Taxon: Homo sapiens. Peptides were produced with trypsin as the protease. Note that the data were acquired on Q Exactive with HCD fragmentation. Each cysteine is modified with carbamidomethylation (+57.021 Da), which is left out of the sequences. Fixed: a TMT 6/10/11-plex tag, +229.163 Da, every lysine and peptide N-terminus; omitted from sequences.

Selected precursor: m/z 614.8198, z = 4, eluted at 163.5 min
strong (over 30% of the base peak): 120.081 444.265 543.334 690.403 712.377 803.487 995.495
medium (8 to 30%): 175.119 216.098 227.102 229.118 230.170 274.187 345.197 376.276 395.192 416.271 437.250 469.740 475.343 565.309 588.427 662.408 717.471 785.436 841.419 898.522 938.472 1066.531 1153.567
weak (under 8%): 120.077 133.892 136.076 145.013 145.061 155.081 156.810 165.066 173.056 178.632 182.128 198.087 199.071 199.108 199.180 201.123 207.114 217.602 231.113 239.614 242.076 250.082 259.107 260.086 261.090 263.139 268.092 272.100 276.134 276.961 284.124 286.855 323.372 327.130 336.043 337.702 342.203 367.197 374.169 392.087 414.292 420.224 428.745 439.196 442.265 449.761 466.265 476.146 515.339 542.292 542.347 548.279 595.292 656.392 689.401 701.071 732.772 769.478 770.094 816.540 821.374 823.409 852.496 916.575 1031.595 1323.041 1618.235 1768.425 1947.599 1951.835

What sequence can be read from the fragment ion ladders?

The 4+ precursor at m/z 614.8198 corresponds to a neutral mass of 2455.250 Da.

The y ladder begins at 19.018 (water plus a proton) and is read from the C-terminus:
y1 175.119: +156.101 = R
y2 274.187: +99.068 = V
y3 437.250: +163.063 = Y
y4 565.309: +128.059 = Q
y5 712.377: +147.068 = F
y6 841.419: +129.042 = E
y7 938.472: +97.053 = P
y8 995.495: +57.023 = G
y9 1066.531: +71.036 = A
y10 1153.567: +87.036 = S
Difference between MH+ and the last y ion: 1302.69 = an unresolved gap

b series, N-terminal end first, starting from the mass of a proton (1.007):
b1 345.197: +344.190 = D with the terminal +229.16
b2 444.265: +99.068 = V
b3 543.334: +99.069 = V
b4 690.403: +147.069 = F
b5 803.487: +113.084 = L/I
b6 916.575: +113.088 = L/I
b7 1031.595: +115.020 = D

From b 1031.595, y 1153.567 and the neutral mass: 272.10 = an unresolved gap

That gives DVVFLLD[gap 272.10]SAGPEFQYVR; these steps do not settle the rest. I and L are not distinguished.

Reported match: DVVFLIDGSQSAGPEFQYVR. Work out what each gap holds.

272.10: GSQ, 272.112 by calculation
Peptide mass: 2455.259 Da (calculated).

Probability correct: 0.99
Matched peaks: imm F at 120.081, imm Y at 136.076, internal-GS at 145.061, internal-GP at 155.081, internal-DG at 173.056, y1 at 175.119, internal-SQ-H2O at 198.087, internal-PE-CO at 199.108, internal-ID-CO at 201.123, internal-SQ at 216.098, internal-PE at 227.102, internal-ID at 229.118, tag ion at 230.170, internal-DGS-H2O at 242.076, internal-DGS at 260.086, internal-YV at 263.139, y2 at 274.187, internal-FQ at 276.134, internal-GPE at 284.124, internal-LID at 342.203, b1 at 345.197, internal-PEF at 374.169, a2 at 416.271, y3-NH3 at 420.224, y3 at 437.250, internal-FQY at 439.196, b2 at 444.265, y7^2+ at 469.740, a3 at 515.339, b3 at 543.334, y4-NH3 at 548.279, y4 at 565.309, a4 at 662.408, b4 at 690.403, y5 at 712.377, b5 at 803.487, y6-H2O at 823.409, y6 at 841.419, b6 at 916.575, y7 at 938.472, y8 at 995.495, b7 at 1031.595, y9 at 1066.531, y10 at 1153.567